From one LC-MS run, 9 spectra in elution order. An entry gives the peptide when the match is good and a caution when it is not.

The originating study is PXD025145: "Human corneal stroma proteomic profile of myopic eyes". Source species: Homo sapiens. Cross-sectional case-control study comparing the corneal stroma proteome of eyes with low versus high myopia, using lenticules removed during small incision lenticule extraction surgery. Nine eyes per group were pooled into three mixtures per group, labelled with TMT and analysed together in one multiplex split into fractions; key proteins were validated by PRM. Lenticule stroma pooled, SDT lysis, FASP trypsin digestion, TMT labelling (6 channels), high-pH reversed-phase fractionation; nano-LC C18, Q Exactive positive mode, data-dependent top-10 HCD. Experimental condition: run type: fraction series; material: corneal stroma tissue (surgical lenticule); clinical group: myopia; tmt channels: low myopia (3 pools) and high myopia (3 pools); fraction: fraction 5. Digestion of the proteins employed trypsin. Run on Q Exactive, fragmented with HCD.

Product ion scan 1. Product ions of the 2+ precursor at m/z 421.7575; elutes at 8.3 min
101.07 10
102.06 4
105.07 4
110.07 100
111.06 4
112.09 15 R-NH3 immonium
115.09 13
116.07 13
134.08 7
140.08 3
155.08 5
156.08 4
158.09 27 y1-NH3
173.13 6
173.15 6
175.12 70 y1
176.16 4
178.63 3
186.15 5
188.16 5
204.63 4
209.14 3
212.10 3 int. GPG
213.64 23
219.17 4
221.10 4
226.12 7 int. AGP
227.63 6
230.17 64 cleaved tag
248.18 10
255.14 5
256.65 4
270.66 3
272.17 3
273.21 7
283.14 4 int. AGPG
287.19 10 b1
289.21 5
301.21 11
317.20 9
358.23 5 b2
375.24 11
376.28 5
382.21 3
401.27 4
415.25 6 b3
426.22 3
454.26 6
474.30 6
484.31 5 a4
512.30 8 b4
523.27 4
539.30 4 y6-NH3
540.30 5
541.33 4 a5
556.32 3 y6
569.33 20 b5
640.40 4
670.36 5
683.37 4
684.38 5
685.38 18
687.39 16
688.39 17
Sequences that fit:
1) [+229.1629]-GAGPGVR (confidence 85%)
2) other (confidence 15%)
Neutral mass: 841.500 Da

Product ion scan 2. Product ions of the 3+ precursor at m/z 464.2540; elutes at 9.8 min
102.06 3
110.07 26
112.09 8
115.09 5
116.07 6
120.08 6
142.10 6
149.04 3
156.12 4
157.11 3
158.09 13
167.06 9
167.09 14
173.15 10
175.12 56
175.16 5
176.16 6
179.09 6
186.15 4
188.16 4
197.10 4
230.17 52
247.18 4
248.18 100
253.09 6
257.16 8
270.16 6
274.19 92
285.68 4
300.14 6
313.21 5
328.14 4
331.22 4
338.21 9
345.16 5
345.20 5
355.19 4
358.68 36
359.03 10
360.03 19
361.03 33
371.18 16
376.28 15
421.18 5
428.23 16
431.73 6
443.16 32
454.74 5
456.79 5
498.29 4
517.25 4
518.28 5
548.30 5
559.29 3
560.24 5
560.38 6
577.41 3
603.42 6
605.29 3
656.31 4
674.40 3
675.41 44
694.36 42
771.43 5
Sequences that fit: none found
Neutral mass: 1389.740 Da

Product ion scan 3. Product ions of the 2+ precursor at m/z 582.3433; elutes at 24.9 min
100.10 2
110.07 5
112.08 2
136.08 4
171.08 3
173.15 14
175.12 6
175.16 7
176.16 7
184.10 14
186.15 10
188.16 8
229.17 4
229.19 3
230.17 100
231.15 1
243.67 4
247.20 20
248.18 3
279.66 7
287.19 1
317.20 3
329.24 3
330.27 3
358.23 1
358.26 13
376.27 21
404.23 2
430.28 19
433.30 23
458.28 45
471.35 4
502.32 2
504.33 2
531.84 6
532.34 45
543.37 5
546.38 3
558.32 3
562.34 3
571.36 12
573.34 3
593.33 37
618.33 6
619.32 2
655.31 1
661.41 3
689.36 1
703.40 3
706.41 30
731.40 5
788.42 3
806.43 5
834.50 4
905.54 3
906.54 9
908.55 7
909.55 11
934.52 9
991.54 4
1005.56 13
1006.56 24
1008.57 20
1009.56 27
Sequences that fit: not identified
Neutral mass: 1162.672 Da

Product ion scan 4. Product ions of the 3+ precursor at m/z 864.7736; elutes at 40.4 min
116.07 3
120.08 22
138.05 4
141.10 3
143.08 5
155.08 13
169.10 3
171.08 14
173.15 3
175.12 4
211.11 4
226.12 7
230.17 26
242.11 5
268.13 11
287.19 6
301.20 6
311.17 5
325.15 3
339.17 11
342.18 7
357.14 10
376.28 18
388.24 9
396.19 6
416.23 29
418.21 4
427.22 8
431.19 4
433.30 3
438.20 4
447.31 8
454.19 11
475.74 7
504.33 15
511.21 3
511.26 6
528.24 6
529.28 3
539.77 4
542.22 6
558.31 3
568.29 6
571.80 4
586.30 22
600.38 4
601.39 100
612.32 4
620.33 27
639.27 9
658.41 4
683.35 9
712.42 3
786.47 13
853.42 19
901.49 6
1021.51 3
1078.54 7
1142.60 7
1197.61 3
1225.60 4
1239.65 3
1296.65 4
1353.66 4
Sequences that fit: no reliable match
Neutral mass: 2591.299 Da

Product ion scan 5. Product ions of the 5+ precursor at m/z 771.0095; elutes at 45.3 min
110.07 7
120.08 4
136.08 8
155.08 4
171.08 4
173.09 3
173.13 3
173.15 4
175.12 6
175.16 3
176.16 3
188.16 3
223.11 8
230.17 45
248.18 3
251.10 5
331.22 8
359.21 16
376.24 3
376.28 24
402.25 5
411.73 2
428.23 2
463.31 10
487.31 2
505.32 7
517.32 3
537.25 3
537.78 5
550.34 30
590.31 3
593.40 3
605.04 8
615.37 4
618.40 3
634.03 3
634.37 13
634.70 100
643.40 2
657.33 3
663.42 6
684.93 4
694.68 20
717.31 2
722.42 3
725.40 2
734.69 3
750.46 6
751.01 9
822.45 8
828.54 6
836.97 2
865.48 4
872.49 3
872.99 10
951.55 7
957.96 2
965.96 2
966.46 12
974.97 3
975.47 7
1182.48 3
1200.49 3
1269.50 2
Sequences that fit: unidentified
Neutral mass: 3850.011 Da

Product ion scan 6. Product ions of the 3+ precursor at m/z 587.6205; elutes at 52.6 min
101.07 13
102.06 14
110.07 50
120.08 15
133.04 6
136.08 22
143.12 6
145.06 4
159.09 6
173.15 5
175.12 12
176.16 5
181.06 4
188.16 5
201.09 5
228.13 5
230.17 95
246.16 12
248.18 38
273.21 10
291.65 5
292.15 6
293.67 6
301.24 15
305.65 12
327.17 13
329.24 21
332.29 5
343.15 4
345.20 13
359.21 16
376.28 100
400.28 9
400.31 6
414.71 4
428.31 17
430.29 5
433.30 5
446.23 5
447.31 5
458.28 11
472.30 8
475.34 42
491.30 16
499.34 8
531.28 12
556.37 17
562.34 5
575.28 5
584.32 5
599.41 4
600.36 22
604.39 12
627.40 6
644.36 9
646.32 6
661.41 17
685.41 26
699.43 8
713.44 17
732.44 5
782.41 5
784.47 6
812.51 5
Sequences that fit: unidentified
Neutral mass: 1759.840 Da

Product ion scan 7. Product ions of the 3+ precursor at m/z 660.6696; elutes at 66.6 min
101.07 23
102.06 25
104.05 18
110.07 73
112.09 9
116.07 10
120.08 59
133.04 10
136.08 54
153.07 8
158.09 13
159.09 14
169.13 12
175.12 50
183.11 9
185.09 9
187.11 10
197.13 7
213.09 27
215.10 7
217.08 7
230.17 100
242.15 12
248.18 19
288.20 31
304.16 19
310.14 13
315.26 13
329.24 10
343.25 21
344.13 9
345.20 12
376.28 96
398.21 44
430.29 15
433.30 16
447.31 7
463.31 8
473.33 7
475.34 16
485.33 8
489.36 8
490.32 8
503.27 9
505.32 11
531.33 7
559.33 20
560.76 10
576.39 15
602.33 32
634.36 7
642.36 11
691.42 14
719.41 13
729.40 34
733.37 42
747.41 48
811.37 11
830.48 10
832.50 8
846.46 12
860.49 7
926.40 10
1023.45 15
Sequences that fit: unidentified
Neutral mass: 1978.987 Da

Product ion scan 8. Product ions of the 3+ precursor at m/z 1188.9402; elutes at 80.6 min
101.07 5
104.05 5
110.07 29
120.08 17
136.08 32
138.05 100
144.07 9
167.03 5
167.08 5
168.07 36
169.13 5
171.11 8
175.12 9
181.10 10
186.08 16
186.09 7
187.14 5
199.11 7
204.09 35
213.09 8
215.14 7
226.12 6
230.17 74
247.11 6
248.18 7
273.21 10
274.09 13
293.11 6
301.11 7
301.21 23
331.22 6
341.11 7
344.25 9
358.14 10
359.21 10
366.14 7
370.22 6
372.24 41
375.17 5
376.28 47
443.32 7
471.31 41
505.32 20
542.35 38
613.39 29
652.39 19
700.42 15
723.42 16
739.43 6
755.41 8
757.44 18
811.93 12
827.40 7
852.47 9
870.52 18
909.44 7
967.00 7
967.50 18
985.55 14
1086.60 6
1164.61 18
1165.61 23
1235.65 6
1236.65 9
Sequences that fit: no confident match
Neutral mass: 3563.799 Da

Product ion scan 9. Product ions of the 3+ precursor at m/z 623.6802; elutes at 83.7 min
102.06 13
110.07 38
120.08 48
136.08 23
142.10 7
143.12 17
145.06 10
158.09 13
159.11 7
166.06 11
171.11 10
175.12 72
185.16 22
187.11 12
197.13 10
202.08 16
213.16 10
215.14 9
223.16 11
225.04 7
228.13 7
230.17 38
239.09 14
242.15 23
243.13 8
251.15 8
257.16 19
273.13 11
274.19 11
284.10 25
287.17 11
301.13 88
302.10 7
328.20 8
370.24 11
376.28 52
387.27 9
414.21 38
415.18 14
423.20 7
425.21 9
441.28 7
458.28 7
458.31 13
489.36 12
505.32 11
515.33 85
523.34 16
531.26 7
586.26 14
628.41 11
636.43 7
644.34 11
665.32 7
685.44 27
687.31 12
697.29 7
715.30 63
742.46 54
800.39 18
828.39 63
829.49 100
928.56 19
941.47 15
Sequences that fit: unidentified
Neutral mass: 1868.019 Da